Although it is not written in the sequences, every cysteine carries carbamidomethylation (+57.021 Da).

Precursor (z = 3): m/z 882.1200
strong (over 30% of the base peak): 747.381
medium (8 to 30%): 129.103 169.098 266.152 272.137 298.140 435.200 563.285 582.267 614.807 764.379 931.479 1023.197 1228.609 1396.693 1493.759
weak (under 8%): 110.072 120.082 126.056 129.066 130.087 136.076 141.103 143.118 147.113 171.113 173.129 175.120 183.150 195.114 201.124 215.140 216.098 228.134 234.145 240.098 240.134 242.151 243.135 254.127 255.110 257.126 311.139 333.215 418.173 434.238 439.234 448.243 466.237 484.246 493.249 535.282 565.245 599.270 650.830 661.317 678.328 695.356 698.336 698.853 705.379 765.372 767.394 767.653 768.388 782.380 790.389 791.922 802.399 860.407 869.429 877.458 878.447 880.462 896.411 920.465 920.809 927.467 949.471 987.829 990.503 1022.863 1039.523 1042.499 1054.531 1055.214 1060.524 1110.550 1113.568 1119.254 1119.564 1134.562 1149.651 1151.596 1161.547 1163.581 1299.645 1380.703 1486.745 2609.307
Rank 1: NR(cit)YFISLQQPPAPAEPESAVDVSK (very likely, 90%); alternatively N(deam)RYFISLQQPPAPAEPESAVDVSK (long shot, 10%)
Modifications: citrullination on R2; Molecular formula: C118H182N30O39; Mass error: +7.6 ppm; Explained intensity: 74%; Bonds covered: 16 of 23; Protein match: E3 ubiquitin-protein ligase RNF25 (RNF25, Q96BH1); Position in protein: 259-282; Taxon: Homo sapiens; Order not shown by the fragments: N1-R2, L7-Q9, P13-A14, P16-E17, S18-V20
Annotated peaks, assuming the first: 147.113 y1 | 234.145 y2 | 333.215 y3 | 448.243 y4 | 705.379 y7 | 931.479 y9 | 466.237 y9^2+ | 1060.524 y10 | 1228.609 y12 | 614.807 y12^2+ | 1299.645 y13 | 1396.693 y14 | 698.853 y14^2+ | 1493.759 y15 | 747.381 y15^2+ | 272.137 b2 | 435.200 b3 | 582.267 b4 | 695.356 b5 | 782.380 b6 | 1151.596 b9 | 129.103 y1-18 | 130.087 y1-17 | 1042.499 y10-18 | 802.399 y16-18^2+ | 254.127 b2-18 | 255.110 b2-17 | 418.173 b3-17 | 565.245 b4-17 | 678.328 b5-17 | 764.379 b6-18 | 877.458 b7-18 | 878.447 b7-17 | 439.234 b7-18^2+ | 1134.562 b9-17 | 141.103 int PA-28 | 143.118 int AV-28 | 169.098 int PA | 171.113 int AV | 173.129 int IS-28 | 195.114 int PP | 201.124 int IS | 240.134 int APA | 242.151 int LQ | 257.126 int QQ | 266.152 int PPA | 298.140 int PAE | 311.139 int YF | 434.238 int PPAPA | 484.246 int PESAV | 563.285 int PPAPAE | 599.270 int PESAVD | 120.082 imm(F) | 136.076 imm(Y)

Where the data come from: This sample is of Homo sapiens origin. Proteins were cut into peptides with trypsin. Spectra were acquired by HCD fragmentation.